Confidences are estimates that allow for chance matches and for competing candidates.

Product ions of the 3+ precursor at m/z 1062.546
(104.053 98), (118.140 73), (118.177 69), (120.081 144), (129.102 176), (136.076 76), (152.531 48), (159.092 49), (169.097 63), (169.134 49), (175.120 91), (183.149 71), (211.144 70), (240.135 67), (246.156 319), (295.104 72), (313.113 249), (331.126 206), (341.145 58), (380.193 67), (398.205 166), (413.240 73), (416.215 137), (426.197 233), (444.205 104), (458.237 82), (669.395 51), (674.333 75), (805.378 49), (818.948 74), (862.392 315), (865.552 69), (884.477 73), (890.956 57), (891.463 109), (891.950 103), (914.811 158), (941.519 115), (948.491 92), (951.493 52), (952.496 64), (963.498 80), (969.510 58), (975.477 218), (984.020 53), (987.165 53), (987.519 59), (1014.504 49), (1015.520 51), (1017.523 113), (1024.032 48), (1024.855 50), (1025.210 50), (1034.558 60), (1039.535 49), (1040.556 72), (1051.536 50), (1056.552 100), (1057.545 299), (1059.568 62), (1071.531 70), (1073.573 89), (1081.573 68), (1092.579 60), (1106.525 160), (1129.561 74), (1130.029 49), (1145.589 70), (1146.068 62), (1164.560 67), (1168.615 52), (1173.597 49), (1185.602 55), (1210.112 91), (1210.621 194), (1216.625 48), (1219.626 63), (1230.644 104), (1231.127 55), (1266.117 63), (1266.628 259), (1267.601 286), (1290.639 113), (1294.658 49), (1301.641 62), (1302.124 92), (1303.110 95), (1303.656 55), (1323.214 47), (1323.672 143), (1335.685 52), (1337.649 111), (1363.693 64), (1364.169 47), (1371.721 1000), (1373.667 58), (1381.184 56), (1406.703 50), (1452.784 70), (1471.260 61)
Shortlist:
- EGGSIPIIEEMKRVLGADALMLGMCLPDAR, 99%
Modified residues: none
Formula: C136H233N37O42S4
Share of listed intensity explained: 48%
Bond coverage: 17 of 29
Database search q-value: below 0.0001
Protein: Peptidase M20 (Amuc_1759, B2UMM1)
Protein's organism: Akkermansia muciniphila
Observed mass: 3184.616 Da
Residues the ladder does not order: E1-S4, P6-I7, E10-M11, R13-D18, C25-L26, P27-D28
Explained peaks:
175.120 → y1+
246.156 → y2+
458.237 → y4+
674.333 → y6+
805.378 → y7+
862.392 → y8+
975.477 → y9+
1106.525 → y10+
1290.639 → y12+
951.493 → y18++
1015.520 → y19++
1145.589 → y21++
1210.112 → y22++
1266.628 → y23++
1371.721 → y25++
331.126 → b4+
444.205 → b5+
948.491 → b18++
984.020 → b19++
1040.556 → b20++
313.113 → b4-H2O+
426.197 → b5-H2O+
1267.601 → b12-NH3+
416.215 → a5+
1056.552 → p-H2O+++
183.149 → int(IP-CO)
211.144 → int(IP)
104.053 → immonium M
1210.621 → y22++ iso1

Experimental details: Taxonomy: Akkermansia muciniphila ATCC BAA-835. Sample details: strain: MucT (ATCC BAA-835); material: cells; medium: basal medium; treatment: vehicle control; time: 21 h. Digestion: trypsin. Instrument and fragmentation method: Orbitrap Exploris 480, HCD.